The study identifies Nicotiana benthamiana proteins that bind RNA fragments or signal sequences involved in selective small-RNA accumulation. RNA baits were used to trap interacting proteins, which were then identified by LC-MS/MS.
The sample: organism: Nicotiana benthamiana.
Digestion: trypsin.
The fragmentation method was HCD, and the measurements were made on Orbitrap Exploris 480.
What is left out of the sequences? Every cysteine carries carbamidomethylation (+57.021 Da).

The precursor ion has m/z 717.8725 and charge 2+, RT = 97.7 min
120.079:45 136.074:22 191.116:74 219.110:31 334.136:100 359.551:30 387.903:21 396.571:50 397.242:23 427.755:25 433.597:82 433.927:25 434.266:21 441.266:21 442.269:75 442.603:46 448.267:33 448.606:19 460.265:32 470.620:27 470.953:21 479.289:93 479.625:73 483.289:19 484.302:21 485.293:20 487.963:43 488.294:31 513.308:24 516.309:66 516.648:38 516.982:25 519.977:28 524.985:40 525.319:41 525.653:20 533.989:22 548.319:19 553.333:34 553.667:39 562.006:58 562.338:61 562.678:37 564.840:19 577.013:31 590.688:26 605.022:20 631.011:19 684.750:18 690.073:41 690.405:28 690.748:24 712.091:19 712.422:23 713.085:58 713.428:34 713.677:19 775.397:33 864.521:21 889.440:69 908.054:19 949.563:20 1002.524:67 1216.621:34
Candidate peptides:
1. AFDVINSLDVWR	99%
Molecular formula: C66H99N17O19; Calculated monoisotopic mass: 1433.7303 Da; Backbone bonds with an ion: 6 of 11; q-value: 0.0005
Ions assigned: 334.136 = b3 | 191.116 = a2 | 889.440 = y7 | 1002.524 = y8 | 120.079 = imm F | 1216.621 = y10 | 775.397 = y6 | 460.265 = y3 | 219.110 = b2